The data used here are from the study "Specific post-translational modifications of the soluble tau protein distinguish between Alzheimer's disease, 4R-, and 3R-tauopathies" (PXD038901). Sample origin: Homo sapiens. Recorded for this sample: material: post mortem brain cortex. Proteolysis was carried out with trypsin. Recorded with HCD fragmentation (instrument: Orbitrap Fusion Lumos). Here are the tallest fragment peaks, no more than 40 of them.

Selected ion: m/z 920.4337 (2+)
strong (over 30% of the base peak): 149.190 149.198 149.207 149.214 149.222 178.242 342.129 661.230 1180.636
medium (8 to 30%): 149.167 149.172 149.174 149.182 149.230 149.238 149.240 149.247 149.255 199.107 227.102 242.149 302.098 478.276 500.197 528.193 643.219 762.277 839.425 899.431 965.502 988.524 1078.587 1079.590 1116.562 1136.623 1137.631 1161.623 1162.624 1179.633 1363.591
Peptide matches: {"[+43.0058]-VVVHKETEITPEDGED": "long shot, 35%"}
Annotated peaks:
* 661.230 = y6
* 342.129 = internal PED
* 762.277 = y7
* 1179.633 = b10
* 643.219 = y6-H2O
* 528.193 = internal PEDGE
* 1078.587 = b9
* 478.276 = b4
* 242.149 = b2
* 302.098 = y3-H2O
* 1161.623 = b10-H2O
* 965.502 = b8